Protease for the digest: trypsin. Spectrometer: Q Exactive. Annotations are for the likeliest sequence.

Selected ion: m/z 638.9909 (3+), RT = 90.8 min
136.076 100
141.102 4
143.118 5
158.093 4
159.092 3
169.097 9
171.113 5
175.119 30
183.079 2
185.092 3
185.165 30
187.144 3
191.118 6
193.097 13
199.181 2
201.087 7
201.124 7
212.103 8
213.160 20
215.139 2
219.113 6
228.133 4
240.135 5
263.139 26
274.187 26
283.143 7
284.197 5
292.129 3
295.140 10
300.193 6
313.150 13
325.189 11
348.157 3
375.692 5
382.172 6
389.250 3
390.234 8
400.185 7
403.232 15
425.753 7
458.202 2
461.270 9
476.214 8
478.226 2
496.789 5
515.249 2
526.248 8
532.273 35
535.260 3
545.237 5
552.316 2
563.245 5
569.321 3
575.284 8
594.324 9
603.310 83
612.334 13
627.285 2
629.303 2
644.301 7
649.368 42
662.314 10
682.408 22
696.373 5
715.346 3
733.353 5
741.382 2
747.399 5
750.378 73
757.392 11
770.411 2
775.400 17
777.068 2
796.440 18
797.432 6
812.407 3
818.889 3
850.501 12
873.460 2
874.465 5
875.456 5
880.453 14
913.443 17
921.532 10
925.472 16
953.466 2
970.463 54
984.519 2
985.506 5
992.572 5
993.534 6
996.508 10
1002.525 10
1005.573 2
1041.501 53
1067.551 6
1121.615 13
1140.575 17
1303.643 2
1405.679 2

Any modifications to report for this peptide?
No.

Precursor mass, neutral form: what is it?
Taking the proton mass 1.00728 off the m/z and then multiplying by 3 gives 1913.951 Da.

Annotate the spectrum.
y1 175.119 | y2 274.187 | y3 403.232 | y4 532.273 | y5 603.310 | y6 750.378 | y6^2 375.692 | y7 913.443 | y8 970.463 | y9 1041.501 | y10 1140.575 | y11 1303.643 | b2 213.160 | b3 300.193 | b6 612.334 | b7 775.400 | b8 874.465 | b10 1002.525 | y1-17 158.093 | y4-17 515.249 | y6-17 733.353 | b6-18 594.324 | b7-18 757.392 | b10-18 984.519 | b10-17 985.506 | a2 185.165 | a7 747.399 | internal VA-28 143.118 | internal VA 171.113 | internal SP 185.092 | internal FA-28 191.118 | internal AE 201.087 | internal LS 201.124 | internal PN 212.103 | internal FA 219.113 | internal VAG 228.133 | internal YV 263.139 | internal AGY 292.129 | internal PNT-18 295.140 | internal PNT 313.150 | internal FAE 348.157 | internal SPNT 400.185 | internal PNTY 476.214 | internal NTYV 478.226 | internal PNTYV 575.284 | imm. Y 136.076

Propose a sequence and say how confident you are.
VLSPNTYVAGYFAEEVR, 99%
Likely also present: AIRPMLPAAAEFPYTLR (3+), giving y3 389.250 | y4 552.316 | b5 569.321 | y5 649.368 | b6 682.408 | y6 796.440 | b8 850.501 | b9 921.532 | y7 925.472 | b10 992.572 | y9 1067.551 | b11 1121.615